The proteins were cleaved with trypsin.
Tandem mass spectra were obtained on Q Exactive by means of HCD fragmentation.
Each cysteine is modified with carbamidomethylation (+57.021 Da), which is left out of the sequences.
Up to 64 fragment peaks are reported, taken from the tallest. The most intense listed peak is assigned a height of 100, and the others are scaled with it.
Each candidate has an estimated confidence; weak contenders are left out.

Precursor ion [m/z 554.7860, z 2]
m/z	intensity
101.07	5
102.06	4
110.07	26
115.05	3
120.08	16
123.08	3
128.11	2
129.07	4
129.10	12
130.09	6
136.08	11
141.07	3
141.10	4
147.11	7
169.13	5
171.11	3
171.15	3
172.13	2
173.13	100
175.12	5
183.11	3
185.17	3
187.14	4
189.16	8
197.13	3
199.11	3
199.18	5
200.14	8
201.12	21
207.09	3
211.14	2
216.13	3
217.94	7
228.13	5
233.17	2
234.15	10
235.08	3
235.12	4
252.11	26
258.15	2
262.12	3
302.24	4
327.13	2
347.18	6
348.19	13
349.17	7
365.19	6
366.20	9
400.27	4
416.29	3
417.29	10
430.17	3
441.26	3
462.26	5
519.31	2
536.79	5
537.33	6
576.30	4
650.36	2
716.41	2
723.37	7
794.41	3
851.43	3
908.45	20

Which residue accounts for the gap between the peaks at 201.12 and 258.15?
The distance between the peaks is 57.03, which fits the residue mass of glycine (G), 57.02.

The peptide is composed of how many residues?
Residues: 11.

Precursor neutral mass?
1107.557 Da, obtained as 2 × (m/z − 1.00728).

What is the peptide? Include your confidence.
SLGGAFNLDSK, probability 99%

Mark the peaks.
173.13 is a2; 201.12 is b2; 908.45 is y9; 120.08 is F immonium; 129.10 is y1-18; 234.15 is y2; 200.14 is int NL-28; 147.11 is y1; 349.17 is y3; 723.37 is y6; 130.09 is y1-17; 228.13 is int NL; 462.26 is y4; 101.07 is int GA-28; 576.30 is y5; 129.07 is int GA; 171.11 is int LG; 183.11 is b2-18; 262.12 is int FN; 115.05 is int GG; 794.41 is y7; 851.43 is y8; 216.13 is y2-18; 258.15 is b3

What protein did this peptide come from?
Cap-specific mRNA (nucleoside-2'-O-)-methyltransferase 2 (CMTR2, Q8IYT2), residues 526 to 536.

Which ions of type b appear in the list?
b2 and b3.

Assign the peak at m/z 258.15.
The signal at m/z 258.15 corresponds to b3, namely the first 3 residues (SLG), charge 1+.

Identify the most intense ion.
The peak at m/z 173.13 comes from a2, that is, the first 2 residues (SL), charge 1+, minus CO.